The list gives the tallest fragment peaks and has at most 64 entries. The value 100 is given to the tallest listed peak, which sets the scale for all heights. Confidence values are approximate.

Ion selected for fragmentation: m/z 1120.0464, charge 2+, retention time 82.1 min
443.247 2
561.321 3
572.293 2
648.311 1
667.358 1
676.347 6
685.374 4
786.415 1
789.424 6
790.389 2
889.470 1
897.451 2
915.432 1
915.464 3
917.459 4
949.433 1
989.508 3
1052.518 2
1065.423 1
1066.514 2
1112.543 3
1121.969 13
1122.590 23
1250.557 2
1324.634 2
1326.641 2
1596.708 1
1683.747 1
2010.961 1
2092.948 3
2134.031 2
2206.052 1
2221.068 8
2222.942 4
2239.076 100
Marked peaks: 561.321 (y5), 676.347 (y6 +D), 789.424 (y7 +L), 989.508 (y9 +AE), 1324.634 (y12 +GDY), 1683.747 (y15 +ETE), 949.433 (y17²⁺ +TL), 2010.961 (y18 +I), 443.247 (b4), 685.374 (b6 +LE), 786.415 (b7 +T), 915.464 (b8 +E), 1250.557 (b11 +GDY), 2092.948 (b19), 667.358 (b6-H2O), 897.451 (b8-H2O), 2239.076 (precursor)
Matches: {"LDITLETEGDYAELDTELAK": "99%"}
PTMs: none
Molecular formula: C97H155N21O39
Calculated mass: 2238.0791 Da
Mass error: -0.4 ppm
Explained intensity: 66%
Cleavages seen: 12 of 19
Observed mass: 2238.078 Da
Residues the ladder does not order: L1-D2, G9-Y11, A12-E13, T16-A19

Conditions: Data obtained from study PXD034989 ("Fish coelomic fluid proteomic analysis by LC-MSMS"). Digested with trypsin. What were the spectra measured on? timsTOF Pro.